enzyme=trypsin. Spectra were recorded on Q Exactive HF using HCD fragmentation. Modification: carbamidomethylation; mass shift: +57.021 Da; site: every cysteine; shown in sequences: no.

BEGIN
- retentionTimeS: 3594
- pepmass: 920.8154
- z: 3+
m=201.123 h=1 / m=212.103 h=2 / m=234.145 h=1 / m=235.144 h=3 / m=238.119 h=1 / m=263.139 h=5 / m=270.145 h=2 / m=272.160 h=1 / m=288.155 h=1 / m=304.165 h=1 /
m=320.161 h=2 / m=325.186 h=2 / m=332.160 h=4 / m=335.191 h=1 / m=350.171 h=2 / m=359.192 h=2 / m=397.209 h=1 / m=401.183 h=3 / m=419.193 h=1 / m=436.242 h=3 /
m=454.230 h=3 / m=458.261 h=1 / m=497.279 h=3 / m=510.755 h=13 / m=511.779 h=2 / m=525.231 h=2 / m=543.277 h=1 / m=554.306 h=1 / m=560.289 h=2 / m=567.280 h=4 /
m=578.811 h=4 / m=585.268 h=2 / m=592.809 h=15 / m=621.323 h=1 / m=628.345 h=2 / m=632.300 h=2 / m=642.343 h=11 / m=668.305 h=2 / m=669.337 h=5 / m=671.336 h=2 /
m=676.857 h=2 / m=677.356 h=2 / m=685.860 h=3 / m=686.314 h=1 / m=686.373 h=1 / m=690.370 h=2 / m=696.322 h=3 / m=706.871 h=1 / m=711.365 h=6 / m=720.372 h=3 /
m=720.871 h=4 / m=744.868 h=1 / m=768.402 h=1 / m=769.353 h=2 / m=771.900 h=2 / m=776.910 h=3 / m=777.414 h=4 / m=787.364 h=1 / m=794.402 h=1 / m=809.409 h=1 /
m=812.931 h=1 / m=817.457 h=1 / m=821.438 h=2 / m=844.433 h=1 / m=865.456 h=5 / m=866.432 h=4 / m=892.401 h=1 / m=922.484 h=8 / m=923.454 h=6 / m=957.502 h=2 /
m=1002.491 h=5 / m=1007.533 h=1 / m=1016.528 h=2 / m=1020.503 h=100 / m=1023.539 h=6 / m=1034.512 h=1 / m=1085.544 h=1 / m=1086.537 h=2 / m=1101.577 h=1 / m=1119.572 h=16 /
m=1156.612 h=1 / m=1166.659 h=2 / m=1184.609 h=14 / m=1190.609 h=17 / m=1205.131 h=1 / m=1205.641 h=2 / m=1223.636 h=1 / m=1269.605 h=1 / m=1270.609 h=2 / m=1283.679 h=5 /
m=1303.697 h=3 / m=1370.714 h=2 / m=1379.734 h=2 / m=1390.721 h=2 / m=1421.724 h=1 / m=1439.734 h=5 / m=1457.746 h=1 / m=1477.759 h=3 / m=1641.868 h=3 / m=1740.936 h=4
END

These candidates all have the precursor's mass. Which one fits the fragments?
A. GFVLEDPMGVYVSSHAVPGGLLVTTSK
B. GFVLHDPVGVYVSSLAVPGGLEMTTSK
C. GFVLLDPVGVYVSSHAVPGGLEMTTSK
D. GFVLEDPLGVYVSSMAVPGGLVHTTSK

B, peptide GFVLHDPVGVYVSSLAVPGGLEMTTSK. Totals of matched b and y ions: 4 for A, 31 for B, 17 for C and 6 for D.

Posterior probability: 0.95
Labelled peaks:
m/z 201.123: internal SL
m/z 212.103: internal PGG
m/z 234.145: y2+
m/z 235.144: internal VY-CO
m/z 263.139: internal VY
m/z 270.145: internal SSL-H2O
m/z 272.160: internal SLA
m/z 288.155: internal SSL
m/z 304.165: b3+
m/z 320.161: internal GVY
m/z 325.186: internal AVPG
m/z 332.160: internal YVS-H2O
m/z 335.191: y3+
m/z 350.171: internal YVS
m/z 359.192: internal SSLA
m/z 436.242: y4+
m/z 454.230: internal PGGLE
m/z 510.755: y10++
m/z 554.306: b5+
m/z 560.289: y11++
m/z 567.280: y5+
m/z 585.268: internal PGGLEM
m/z 592.809: b11++
m/z 642.343: b12++
m/z 669.337: b6+
m/z 676.857: b13-H2O++
m/z 677.356: b13-H2O++ iso1
m/z 685.860: b13++
m/z 696.322: y6+
m/z 720.372: b14-H2O++
m/z 720.871: b14-H2O++ iso1
m/z 776.910: b15-H2O++
m/z 777.414: b15-H2O++ iso1
m/z 809.409: y7+
m/z 821.438: b16++
m/z 865.456: b8+
m/z 866.432: y8+
m/z 922.484: b9+
m/z 923.454: y9+
m/z 1002.491: y10-H2O+
m/z 1020.503: y10+
m/z 1119.572: y11+
m/z 1156.612: a11+
m/z 1184.609: b11+
m/z 1190.609: y12+
m/z 1283.679: b12+
m/z 1303.697: y13+
m/z 1370.714: b13+
m/z 1390.721: y14+
m/z 1439.734: b14-H2O+
m/z 1457.746: b14+
m/z 1477.759: y15+
m/z 1641.868: b16+
m/z 1740.936: b17+